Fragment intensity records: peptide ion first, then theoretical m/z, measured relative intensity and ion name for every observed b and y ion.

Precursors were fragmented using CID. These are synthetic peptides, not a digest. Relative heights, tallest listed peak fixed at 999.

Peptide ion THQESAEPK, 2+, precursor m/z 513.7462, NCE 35
239.114	240	b2
244.166	215	y2
367.172	73	b3
440.693	18	b8^2+
444.245	35	y4
463.222	112	y8^2+
496.215	999	b4
583.247	17	b5
660.320	90	y6
783.327	200	b7
788.378	470	y7

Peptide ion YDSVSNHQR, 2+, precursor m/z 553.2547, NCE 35
175.119	38	y1
277.643	28	y4^2+
279.098	97	b2
303.178	122	y2
321.159	85	y5^2+
366.130	76	b3
370.694	75	y6^2+
402.170	27	b7^2+
414.210	999	y7^2+
440.236	161	y3
465.198	51	b4
466.199	51	b8^2+
471.723	243	y8^2+
641.311	523	y5
666.273	44	b6
740.380	109	y6
803.332	93	b7
827.412	183	y7
931.390	52	b8
942.439	38	y8

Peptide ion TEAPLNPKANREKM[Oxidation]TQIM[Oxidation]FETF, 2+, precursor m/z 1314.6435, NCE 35
626.314	93	b6
690.280	21	y5
723.367	13	b7
803.364	22	y6
849.436	41	b15^2+
913.465	33	b16^2+
922.499	11	b9
931.423	13	y7
953.464	23	y15^2+
970.007	381	b17^2+
1001.990	161	y16^2+
1032.471	92	y8
1036.542	75	b10
1059.011	120	y17^2+
1117.059	69	b19^2+
1164.080	365	y19^2+
1179.506	62	y9
1181.580	666	b20^2+
1192.643	76	b11
1199.598	999	y20^2+
1232.104	577	b21^2+
1321.686	92	b12
1436.644	40	y11
1449.781	243	b13
1592.745	56	y12
1596.816	73	b14
1697.864	97	b15
1706.788	74	y13
1777.825	78	y14
1825.922	46	b16
1905.920	16	y15
1939.007	164	b17

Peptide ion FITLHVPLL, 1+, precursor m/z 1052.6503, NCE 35
342.239	6	y3
362.207	5	b3
441.307	4	y4
475.292	9	b4
578.366	19	y5
612.350	141	b5
691.450	5	y6
711.419	999	b6
792.498	9	y7
808.472	8	b7
905.582	1	y8
921.556	62	b8

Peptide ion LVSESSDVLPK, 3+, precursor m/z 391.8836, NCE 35
147.113	30	y1
179.128	10	y3^2+
213.160	185	b2
228.663	61	y4^2+
244.166	104	y2
286.176	146	y5^2+
300.192	16	b3
329.692	28	y6^2+
357.250	221	y3
373.208	999	y7^2+
429.234	460	b4
437.729	172	y8^2+
456.318	138	y4
481.245	270	y9^2+
516.266	12	b5
571.345	469	y5
603.298	3	b6
658.377	9	y6
718.325	38	b7
745.409	22	y7
817.394	6	b8

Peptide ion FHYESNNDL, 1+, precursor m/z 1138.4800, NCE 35
448.198	386	b3
562.247	50	y5
577.241	318	b4
664.273	119	b5
691.289	84	y6
778.315	198	b6
854.353	459	y7
892.358	410	b7
991.412	140	y8
1007.385	999	b8

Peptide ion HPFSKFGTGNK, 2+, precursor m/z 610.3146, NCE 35
235.119	323	b2
261.156	11	y2
299.161	5	b5^2+
312.161	5	y6^2+
318.177	7	y3
372.695	7	b6^2+
376.208	1	y7^2+
382.187	13	b3
401.206	6	b7^2+
419.225	26	y4
469.219	9	b4
476.246	32	y5
480.240	15	b9^2+
493.259	12	y9^2+
537.262	250	b10^2+
541.785	999	y10^2+
597.314	10	b5
623.315	29	y6
744.383	4	b6
751.410	18	y7
801.404	6	b7
838.442	122	y8
902.452	18	b8
959.473	13	b9
985.510	520	y9
1073.516	34	b10
1082.563	109	y10

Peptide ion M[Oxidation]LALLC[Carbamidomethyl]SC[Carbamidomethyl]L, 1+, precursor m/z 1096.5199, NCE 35
332.164	81	b3
379.165	49	y3
445.248	187	b4
539.195	432	y4
558.332	469	b5
652.279	619	y5
718.363	456	b6
765.363	580	y6
805.395	409	b7
836.400	316	y7
949.485	33	y8
965.425	999	b8

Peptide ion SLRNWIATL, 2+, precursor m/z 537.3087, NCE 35
201.123	15	b2
233.150	376	y2
236.137	4	b4^2+
304.187	182	y3
329.177	6	b5^2+
357.224	51	b3
417.271	39	y4
421.238	49	b7^2+
471.761	999	b8^2+
603.350	6	y5
657.347	109	b5
717.393	29	y6
770.431	464	b6
841.468	503	b7
873.494	21	y7
942.516	92	b8

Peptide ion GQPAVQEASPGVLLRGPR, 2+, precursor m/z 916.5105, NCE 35
272.172	5	y2
283.140	10	b3
329.193	132	y3
354.177	60	b4
453.246	67	b5
482.806	50	y9^2+
485.294	59	y4
526.322	37	y10^2+
561.841	241	y11^2+
581.304	71	b6
598.378	31	y5
626.362	47	y12^2+
690.391	133	y13^2+
710.347	67	b7
711.462	70	y6
739.926	135	y14^2+
752.418	88	b15^2+
775.444	60	y15^2+
780.928	44	b16^2+
781.384	120	b8
810.531	64	y7
823.970	999	y16^2+
829.455	41	b17^2+
867.552	111	y8
868.416	133	b9
964.605	336	y9
965.469	37	b10
1022.490	16	b11
1051.637	212	y10
1121.559	65	b12
1122.674	353	y11
1234.643	241	b13
1251.717	113	y12
1347.727	28	b14
1379.775	116	y13
1478.844	39	y14
1503.828	157	b15
1549.881	10	y15
1560.849	60	b16
1646.934	24	y16
1657.902	102	b17

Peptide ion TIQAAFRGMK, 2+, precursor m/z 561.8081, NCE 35
215.139	116	b2
278.153	16	y2
335.175	60	y3
343.198	111	b3
355.194	34	y6^2+
390.713	21	y7^2+
394.724	9	b7^2+
414.235	95	b4
454.742	999	y8^2+
485.272	26	b5
488.755	31	b9^2+
491.276	83	y4
511.284	149	y9^2+
632.340	20	b6
638.344	235	y5
709.381	334	y6
780.419	635	y7
788.441	78	b7
845.463	49	b8
908.477	629	y8
976.503	318	b9
1021.561	1	y9